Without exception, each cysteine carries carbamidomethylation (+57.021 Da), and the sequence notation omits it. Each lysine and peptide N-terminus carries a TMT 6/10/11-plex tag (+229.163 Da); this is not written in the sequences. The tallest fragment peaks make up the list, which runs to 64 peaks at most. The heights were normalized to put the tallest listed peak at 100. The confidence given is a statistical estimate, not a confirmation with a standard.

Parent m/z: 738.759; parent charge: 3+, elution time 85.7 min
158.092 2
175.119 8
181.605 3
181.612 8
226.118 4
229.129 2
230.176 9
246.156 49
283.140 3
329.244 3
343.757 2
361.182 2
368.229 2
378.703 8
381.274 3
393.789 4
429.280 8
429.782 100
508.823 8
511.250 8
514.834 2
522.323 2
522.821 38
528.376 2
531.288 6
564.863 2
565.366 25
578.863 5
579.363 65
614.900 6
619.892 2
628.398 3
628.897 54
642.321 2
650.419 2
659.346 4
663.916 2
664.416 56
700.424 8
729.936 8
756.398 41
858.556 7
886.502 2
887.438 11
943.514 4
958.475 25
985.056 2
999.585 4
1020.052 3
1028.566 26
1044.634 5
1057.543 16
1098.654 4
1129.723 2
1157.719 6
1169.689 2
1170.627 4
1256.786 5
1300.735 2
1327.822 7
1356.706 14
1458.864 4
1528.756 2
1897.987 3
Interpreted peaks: 158.09 -> y1-NH3, 175.12 -> y1, 226.12 -> int PQ, 229.13 -> y2-NH3, 246.16 -> y2, 283.14 -> int PQG, 329.24 -> b1, 343.76 -> b2(2+), 361.18 -> y3, 378.70 -> y7(2+), 429.78 -> b4(2+), 511.25 -> int PQGLD, 522.82 -> b5(2+), 531.29 -> y5, 579.36 -> b6(2+), 619.89 -> b7-H2O(2+), 628.90 -> b7(2+), 642.32 -> y6-NH3, 659.35 -> y6, 664.42 -> b8(2+), 729.94 -> b9(2+), 756.40 -> y7, 858.56 -> b4, 887.44 -> y8, 943.51 -> y15(2+), 958.48 -> y9, 985.06 -> b14(2+), 1044.63 -> b5, 1057.54 -> y10, 1129.72 -> a6, 1157.72 -> b6, 1170.63 -> y11, 1256.79 -> b7, 1327.82 -> b8, 1356.71 -> y12, 1458.86 -> b9, 1528.76 -> y14
Best match: VKGDWLVAMPQGLDAR - secure
Molecular formula: C94[13C]8H166N24[15N]2O26S; Share of listed intensity explained: 79%; Cleavages seen: 13 of 15; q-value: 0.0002; Source protein: Probable acrylyl-CoA reductase AcuI (acuI, P26646)

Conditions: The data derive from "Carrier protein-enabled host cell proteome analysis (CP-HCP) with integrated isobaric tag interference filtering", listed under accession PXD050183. Origin (species): Escherichia coli. Sample details: strain: DH5-alpha; material: cell lysate digest; medium: LB broth. Enzymatic digestion was performed using trypsin. These are HCD spectra acquired on Orbitrap Fusion.